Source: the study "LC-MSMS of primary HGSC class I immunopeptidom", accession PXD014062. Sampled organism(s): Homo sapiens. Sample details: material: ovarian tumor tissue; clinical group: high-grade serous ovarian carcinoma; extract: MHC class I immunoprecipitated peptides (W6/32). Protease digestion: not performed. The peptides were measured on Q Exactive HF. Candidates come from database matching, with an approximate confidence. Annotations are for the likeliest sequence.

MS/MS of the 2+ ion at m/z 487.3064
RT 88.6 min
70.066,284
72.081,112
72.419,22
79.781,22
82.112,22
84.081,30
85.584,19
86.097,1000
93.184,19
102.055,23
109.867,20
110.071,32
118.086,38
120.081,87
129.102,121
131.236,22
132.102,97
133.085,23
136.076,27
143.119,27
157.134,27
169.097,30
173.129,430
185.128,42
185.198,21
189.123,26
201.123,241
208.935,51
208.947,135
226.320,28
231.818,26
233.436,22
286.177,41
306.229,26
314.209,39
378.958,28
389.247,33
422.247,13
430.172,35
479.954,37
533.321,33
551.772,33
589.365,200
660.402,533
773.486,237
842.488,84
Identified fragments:
72.081	imm(V)
86.097	imm(L/I)
132.102	y1
157.134	int IA-CO
173.129	a2
185.128	int IA
201.123	b2
286.177	y5-H2O++
314.209	b3
389.247	y3
589.365	y5
660.402	y6
773.486	y7
Rank 1: SLIATVTRL
Estimated confidence: high, 98%
Competing matches: none in contention
Explained intensity: 67%
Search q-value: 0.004
From protein: Dedicator of cytokinesis protein 4 (DOCK4, Q8N1I0)
Location: 1150-1158
Residues whose order the peaks leave open: S1-L2, T5-V6, T7-R8